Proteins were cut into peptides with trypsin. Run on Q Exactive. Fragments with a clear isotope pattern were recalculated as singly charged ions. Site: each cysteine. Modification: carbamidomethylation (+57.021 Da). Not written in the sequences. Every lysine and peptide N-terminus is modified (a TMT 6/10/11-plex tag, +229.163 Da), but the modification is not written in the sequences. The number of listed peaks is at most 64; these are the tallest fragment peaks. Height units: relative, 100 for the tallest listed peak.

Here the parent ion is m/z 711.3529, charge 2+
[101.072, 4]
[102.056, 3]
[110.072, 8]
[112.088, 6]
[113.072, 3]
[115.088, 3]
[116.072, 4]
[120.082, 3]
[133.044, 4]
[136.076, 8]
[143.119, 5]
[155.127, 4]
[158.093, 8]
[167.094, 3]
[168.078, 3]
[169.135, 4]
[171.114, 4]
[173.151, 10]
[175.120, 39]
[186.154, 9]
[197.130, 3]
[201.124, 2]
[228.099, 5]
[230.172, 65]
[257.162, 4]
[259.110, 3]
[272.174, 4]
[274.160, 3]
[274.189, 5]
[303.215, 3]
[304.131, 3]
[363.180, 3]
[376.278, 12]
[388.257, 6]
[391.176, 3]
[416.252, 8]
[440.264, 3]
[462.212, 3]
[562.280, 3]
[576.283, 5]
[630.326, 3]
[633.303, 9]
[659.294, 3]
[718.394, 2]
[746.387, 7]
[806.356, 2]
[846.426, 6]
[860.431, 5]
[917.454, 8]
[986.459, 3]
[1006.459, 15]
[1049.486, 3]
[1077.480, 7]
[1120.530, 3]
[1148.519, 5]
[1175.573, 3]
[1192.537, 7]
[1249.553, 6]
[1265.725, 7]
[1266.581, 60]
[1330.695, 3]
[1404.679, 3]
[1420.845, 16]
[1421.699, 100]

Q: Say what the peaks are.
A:
112.088  imm(R-NH3)
133.044  imm(C(cam))
158.093  y1-NH3
175.120  y1
230.172  tag ion
257.162  y2-NH3
274.189  y2
388.257  a1
416.252  b1
562.280  y5
576.283  b2
633.303  b3
659.294  y6-NH3
718.394  a4
746.387  b4
846.426  y8
860.431  b5
917.454  b6
1006.459  y9
1049.486  a7
1077.480  b7
1120.530  a8
1148.519  b8
1421.699  p

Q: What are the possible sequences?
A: WCGLNGCAVR
Match confidence: 0.99
Close rivals: none found